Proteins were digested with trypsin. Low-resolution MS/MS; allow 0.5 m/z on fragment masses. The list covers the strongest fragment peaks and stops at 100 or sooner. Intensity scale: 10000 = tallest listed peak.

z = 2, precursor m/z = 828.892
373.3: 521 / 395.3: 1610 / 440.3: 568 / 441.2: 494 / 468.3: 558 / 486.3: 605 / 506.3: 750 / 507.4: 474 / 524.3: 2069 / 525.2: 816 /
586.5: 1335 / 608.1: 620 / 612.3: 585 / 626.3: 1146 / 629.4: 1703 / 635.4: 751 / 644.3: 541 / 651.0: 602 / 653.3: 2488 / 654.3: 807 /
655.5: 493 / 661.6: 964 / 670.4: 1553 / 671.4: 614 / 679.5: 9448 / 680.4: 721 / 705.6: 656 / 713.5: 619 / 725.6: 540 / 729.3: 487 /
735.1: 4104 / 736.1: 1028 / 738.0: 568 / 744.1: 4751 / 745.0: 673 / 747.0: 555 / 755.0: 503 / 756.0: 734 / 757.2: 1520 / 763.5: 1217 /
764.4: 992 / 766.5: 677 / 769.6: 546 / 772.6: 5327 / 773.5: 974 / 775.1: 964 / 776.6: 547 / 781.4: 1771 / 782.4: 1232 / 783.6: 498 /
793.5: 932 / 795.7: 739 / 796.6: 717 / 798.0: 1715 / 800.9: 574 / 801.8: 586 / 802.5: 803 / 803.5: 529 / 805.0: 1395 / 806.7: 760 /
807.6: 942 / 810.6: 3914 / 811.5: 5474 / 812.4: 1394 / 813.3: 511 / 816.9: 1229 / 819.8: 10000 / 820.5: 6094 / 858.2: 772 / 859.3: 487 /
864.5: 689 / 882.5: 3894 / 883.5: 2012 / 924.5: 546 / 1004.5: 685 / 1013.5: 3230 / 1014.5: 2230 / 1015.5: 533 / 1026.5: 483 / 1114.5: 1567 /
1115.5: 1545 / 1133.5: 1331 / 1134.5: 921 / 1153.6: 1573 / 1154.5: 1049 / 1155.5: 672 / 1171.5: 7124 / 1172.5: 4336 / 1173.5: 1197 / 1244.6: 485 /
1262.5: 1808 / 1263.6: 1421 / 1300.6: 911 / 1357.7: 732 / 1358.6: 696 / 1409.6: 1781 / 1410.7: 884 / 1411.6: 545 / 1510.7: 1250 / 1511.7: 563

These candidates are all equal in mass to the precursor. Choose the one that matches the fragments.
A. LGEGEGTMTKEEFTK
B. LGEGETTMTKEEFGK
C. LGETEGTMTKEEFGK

Which one? A, LGEGEGTMTKEEFTK. Matching b and y ions: 26 for A, 14 for B and 9 for C.

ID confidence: 99%
Fragment ions: 395.3 (y3); 468.3 (b5-H2O); 486.3 (b5); 506.3 (y4-H2O); 524.3 (y4); 586.5 (y10++); 626.3 (b7-H2O); 644.3 (b7); 653.3 (y5); 654.3 (y5 M+1); 670.4 (y12-H2O++); 679.5 (y12++); 744.1 (y13++); 757.2 (b8-H2O); 763.5 (y14-H2O++ or y6-H2O); 772.6 (y14++); 781.4 (y6); 819.8 (p-H2O++); 864.5 (y7-H2O); 882.5 (y7); 883.5 (y7 M+1); 1004.5 (b10); 1013.5 (y8); 1014.5 (y8 M+1); 1114.5 (y9); 1133.5 (b11); 1134.5 (b11 M+1); 1171.5 (y10); 1172.5 (y10 M+1); 1244.6 (b12-H2O); 1262.5 (b12); 1263.6 (b12 M+1); 1300.6 (y11); 1357.7 (y12); 1358.6 (y12 M+1); 1409.6 (b13); 1410.7 (b13 M+1); 1510.7 (b14); 1511.7 (b14 M+1)